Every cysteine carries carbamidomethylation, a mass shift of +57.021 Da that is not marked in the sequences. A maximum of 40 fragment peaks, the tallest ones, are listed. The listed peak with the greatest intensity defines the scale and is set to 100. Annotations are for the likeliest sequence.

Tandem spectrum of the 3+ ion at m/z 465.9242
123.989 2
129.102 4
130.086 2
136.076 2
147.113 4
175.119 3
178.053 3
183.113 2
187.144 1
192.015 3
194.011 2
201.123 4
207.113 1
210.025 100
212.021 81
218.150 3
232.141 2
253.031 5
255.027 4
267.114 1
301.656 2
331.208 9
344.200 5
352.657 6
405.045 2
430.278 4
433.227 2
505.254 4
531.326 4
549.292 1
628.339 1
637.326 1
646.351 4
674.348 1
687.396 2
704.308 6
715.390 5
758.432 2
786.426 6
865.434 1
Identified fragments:
- 175.119: y1
- 232.141: y2
- 331.208: y3
- 430.278: y4
- 531.326: y5
- 646.351: y6
- 637.326: b5
- 865.434: b7
- 433.227: b7(2+)
- 628.339: y6-H2O
Rank 1: KIHEELDTVVGR (prob. 90%)
PTMs: none | Chemical formula: C60H102N18O20 | Mass error: -0.7 ppm | Share of listed intensity explained: 11% | Source protein: Cytochrome P450 1A2 (Cyp1a2, P00186) | Residues: 340-351 | Protein's organism: Mus musculus

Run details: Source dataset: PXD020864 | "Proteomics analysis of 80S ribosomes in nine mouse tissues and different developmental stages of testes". Derived from Mus musculus. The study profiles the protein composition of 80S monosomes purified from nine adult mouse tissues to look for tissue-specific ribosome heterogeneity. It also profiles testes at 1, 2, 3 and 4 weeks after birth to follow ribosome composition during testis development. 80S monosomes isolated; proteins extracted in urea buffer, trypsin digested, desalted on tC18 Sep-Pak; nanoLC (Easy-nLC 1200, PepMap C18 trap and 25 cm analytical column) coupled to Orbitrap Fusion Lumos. Sample conditions: material: liver; time: adult; extract: 80S ribosome (monosome) proteins. The proteins were cleaved with trypsin. The mass spectrometer used was Orbitrap Fusion Lumos, with HCD as the fragmentation method.